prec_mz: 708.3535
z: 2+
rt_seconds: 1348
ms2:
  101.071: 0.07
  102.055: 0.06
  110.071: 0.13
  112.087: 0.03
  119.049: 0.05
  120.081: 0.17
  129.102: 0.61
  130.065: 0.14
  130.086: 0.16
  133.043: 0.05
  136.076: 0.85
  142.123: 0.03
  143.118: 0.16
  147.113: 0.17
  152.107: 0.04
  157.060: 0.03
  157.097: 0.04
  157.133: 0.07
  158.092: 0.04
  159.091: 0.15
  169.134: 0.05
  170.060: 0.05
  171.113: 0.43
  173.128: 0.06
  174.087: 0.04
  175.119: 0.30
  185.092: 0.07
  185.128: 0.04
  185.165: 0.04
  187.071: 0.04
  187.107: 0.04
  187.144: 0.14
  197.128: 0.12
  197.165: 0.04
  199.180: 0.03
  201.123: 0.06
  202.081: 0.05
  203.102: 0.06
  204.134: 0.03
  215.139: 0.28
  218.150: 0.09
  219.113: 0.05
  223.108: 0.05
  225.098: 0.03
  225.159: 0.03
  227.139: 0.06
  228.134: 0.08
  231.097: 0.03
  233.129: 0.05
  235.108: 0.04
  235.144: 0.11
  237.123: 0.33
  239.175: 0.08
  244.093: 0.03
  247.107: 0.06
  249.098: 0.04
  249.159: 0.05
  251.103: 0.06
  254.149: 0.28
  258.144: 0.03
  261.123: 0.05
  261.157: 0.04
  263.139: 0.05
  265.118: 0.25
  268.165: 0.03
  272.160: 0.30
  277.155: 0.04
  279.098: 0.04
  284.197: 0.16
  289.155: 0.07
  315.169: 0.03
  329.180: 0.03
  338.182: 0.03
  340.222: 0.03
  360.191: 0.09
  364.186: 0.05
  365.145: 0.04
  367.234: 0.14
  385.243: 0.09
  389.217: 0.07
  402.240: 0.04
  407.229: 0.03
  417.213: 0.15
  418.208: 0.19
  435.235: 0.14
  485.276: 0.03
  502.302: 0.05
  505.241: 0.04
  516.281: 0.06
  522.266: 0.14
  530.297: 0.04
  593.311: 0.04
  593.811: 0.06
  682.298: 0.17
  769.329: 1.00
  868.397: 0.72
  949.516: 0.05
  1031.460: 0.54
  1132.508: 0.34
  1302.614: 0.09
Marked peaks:
175.119: y_1+
338.182: y_2+
435.235: y_3+
522.266: y_4+
682.298: y_5+
769.329: y_6+
868.397: y_7+
1031.460: y_8+
1132.508: y_9+
1302.614: y_11+
171.113: b_2+
284.197: b_3+
385.243: b_4+
158.092: y_1-NH3+
418.208: y_3-NH3+
505.241: y_4-NH3+
367.234: b_4-H2O+
530.297: b_5-H2O+
143.118: a_2+
157.097: internal SP-CO
185.092: internal SP
187.107: internal VS
187.144: internal LT-CO
197.128: internal LT-H2O
215.139: internal LT
233.129: internal PY-CO
235.144: internal YV-CO
237.123: internal TY-CO
247.107: internal TY-H2O
254.149: internal GLT-H2O
261.123: internal PY
263.139: internal YV
265.118: internal TY
272.160: internal GLT
364.186: internal TYV
112.087: immonium R-NH3
133.043: immonium C(cam)
136.076: immonium Y
Proposed peptides:
1) IGLTYVSC(cam)SPYR [99%]
Elemental formula: C63H98N16O19S; Calculated mass: 1414.6915 Da; Precursor error: +0.7 ppm; Bond coverage: 11 of 11; Precursor neutral mass: 1414.692 Da

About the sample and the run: Protease for the digest: trypsin. Fragmentation: HCD; instrument: Q Exactive.